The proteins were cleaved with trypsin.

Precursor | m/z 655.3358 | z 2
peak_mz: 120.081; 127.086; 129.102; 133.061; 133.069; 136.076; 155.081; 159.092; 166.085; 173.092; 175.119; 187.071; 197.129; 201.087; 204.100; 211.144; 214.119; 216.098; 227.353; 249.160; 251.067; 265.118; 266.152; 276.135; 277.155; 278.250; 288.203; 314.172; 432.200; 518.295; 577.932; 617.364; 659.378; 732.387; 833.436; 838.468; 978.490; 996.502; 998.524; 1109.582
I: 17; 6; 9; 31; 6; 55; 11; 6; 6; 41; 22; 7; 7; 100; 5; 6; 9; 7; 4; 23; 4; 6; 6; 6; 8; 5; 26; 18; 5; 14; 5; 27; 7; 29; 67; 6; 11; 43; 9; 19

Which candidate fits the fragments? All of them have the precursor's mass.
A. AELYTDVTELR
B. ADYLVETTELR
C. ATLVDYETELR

A

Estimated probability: 99%
Ion assignments:
201.087 b2
833.436 y7
136.076 immonium Y
996.502 y8
173.092 a2
732.387 y6
617.364 y5
288.203 y2
249.160 int LY-CO
175.119 y1
1109.582 y9
314.172 b3
518.295 y4
978.490 y8-H2O
277.155 int LY
265.118 int YT